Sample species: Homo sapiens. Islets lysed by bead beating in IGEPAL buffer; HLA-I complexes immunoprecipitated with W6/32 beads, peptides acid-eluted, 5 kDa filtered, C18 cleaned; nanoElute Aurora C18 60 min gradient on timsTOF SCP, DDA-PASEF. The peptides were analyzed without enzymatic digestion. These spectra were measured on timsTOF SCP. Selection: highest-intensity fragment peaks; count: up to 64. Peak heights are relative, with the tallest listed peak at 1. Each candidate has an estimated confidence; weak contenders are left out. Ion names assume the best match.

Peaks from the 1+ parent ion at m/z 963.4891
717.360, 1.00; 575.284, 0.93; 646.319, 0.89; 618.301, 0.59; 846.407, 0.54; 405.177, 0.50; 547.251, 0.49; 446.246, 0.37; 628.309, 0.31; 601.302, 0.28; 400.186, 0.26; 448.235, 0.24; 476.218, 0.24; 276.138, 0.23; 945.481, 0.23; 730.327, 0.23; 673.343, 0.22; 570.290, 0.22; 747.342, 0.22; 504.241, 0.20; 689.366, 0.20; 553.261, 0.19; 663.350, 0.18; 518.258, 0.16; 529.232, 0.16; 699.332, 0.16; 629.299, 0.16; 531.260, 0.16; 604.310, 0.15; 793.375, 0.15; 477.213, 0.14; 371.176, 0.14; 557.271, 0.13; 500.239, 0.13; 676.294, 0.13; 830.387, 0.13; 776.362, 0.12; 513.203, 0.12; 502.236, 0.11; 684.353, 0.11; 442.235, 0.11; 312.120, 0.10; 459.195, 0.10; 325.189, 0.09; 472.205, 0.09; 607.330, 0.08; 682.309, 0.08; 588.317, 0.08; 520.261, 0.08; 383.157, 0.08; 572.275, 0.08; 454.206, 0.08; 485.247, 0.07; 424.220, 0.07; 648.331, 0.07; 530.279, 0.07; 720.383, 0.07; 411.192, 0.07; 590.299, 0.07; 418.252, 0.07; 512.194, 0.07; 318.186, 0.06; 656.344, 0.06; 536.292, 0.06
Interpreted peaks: 276.138 (int(FQ)) | 318.186 (b3) | 400.186 (int(QEAA)) | 405.177 (int(FQE)) | 418.252 (a4) | 446.246 (b4) | 476.218 (int(FQEA)) | 477.213 (int(FQEA) isotope) | 500.239 (y5-H2O) | 504.241 (int(VFQE)) | 518.258 (y5) | 557.271 (b5-H2O) | 575.284 (b5) | 628.309 (b6-H2O) | 629.299 (b6-NH3) | 646.319 (b6) | 689.366 (a7) | 699.332 (b7-H2O) | 717.360 (b7) | 776.362 (y7-NH3) | 793.375 (y7) | 846.407 (b8) | 945.481 (precursor-H2O)
Peptide call: AVFQEAAEV
Estimated confidence: 0.99
PTMs: none
Elemental formula: C43H66N10O15
Mass error: +11.3 ppm
Matched intensity: 56%
Protein's organism: Homo sapiens